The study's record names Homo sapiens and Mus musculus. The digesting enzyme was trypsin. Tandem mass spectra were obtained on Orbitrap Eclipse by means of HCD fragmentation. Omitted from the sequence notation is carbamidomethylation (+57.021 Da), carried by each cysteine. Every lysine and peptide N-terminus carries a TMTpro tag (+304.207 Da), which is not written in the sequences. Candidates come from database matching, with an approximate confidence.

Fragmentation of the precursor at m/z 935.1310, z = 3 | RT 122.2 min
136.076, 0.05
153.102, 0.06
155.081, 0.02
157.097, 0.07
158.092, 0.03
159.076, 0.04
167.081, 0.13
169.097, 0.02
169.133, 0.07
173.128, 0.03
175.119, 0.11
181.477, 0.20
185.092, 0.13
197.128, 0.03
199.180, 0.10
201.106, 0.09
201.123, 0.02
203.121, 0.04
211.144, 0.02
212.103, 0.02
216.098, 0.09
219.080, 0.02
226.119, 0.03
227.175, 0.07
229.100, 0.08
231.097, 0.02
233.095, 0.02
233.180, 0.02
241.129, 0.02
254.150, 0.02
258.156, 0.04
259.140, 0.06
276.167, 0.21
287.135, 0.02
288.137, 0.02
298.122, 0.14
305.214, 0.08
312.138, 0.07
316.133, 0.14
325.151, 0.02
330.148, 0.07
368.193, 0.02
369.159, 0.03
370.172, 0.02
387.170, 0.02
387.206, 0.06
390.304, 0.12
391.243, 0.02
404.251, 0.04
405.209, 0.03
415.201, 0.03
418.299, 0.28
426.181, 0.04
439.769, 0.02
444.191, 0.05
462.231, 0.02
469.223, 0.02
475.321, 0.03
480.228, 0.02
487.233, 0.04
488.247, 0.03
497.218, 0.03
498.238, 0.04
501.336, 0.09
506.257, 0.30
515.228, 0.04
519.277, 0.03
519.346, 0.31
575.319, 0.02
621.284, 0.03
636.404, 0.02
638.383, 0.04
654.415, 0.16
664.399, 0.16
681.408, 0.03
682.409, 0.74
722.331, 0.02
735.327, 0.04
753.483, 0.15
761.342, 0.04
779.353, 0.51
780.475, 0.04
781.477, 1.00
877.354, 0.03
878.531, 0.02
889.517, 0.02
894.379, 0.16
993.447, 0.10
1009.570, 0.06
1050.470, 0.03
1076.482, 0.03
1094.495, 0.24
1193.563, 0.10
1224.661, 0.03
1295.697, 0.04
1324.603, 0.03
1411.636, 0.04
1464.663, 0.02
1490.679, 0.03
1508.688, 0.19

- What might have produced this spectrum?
  ITYVPMTGGAPSMVTVDGTDTETR (0.99)

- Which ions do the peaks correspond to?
  175.119 (y1), 276.167 (y2), 405.209 (y3), 506.257 (y4), 621.284 (y5), 722.331 (y6), 779.353 (y7), 894.379 (y8), 993.447 (y9), 1094.495 (y10), 1193.563 (y11), 1324.603 (y12), 1411.636 (y13), 1508.688 (y14), 418.299 (b1), 519.346 (b2), 682.409 (b3), 781.477 (b4), 878.531 (b5), 1009.570 (b6), 1224.661 (b9), 1295.697 (b10), 158.092 (y1-NH3), 258.156 (y2-H2O), 259.140 (y2-NH3), 488.247 (y4-H2O), 761.342 (y7-H2O), 877.354 (y8-NH3), 1076.482 (y10-H2O), 1490.679 (y14-H2O), 501.336 (b2-H2O), 664.399 (b3-H2O), 390.304 (a1), 654.415 (a3), 753.483 (a4), 157.097 (internal-PS-CO), 159.076 (internal-TG), 167.081 (internal-PS-H2O), 169.097 (internal-AP), 169.133 (internal-VP-CO), 173.128 (internal-VT-CO), 185.092 (internal-PS), 197.128 (internal-VP), 201.106 (internal-PM-CO), 201.123 (internal-VT), 216.098 (internal-TGG), 219.080 (internal-SM), 226.119 (internal-GAP), 229.100 (internal-PM), 231.097 (internal-TE), 233.095 (internal-MT), 287.135 (internal-TGGA), 298.122 (internal-PSM-H2O), 312.138 (internal-PMT-H2O), 316.133 (internal-PSM), 330.148 (internal-PMT), 387.170 (internal-PMTG), 415.201 (internal-PSMV), 444.191 (internal-PMTGG), 515.228 (internal-PMTGGA), 136.076 (Imm-Y), 305.214 (cleaved tag)

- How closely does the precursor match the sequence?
  Calculated m/z 935.1320 implies an error of -1.0 ppm.

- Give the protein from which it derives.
  Tenascin (Tnc, Q80YX1, Mus musculus), residues 1651 to 1674.

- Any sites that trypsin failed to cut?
  Missed cleavages: none.

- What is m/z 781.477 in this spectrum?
  The identity of the m/z 781.477 peak is b4: the first 4 residues (ITYV), charge 1+.